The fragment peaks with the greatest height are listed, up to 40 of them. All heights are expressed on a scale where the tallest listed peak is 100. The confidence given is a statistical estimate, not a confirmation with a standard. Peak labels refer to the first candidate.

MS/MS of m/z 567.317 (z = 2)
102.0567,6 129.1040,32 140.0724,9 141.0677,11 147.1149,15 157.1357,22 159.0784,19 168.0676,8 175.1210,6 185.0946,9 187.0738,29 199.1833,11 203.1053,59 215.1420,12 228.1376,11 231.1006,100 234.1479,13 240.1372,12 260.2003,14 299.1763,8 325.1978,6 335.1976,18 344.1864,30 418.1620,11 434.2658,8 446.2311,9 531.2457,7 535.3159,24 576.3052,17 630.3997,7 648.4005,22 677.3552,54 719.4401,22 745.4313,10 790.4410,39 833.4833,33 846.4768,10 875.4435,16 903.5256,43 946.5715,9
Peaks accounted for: b2 at 231.10, a2 at 203.11, y6 at 677.36, y8 at 903.53, y7 at 790.44, y1-H2O at 129.10, b3 at 344.19, y5 at 576.31, y1 at 147.11, y2 at 260.20, int LT at 215.14, int TSND at 418.16, imm. E at 102.06
Proposed sequence: TELLTSNDIK - probable
Elemental formula: C48H84N12O19; Calculated monoisotopic mass: 1132.5976 Da; Intensity explained: 54%; Backbone bonds with an ion: 6 of 9; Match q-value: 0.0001; Precursor neutral mass: 1132.619 Da; Order not fixed by the main ion series: T1-E2, S6-D8

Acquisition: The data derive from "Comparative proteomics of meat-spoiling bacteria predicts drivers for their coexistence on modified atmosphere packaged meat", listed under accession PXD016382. Recorded for this sample: material: bacterial cells; medium: meat simulation medium; time: exponential growth phase. The protein sample was treated with trypsin for digestion. MS2 spectra: HCD, acquired on Q Exactive HF-X.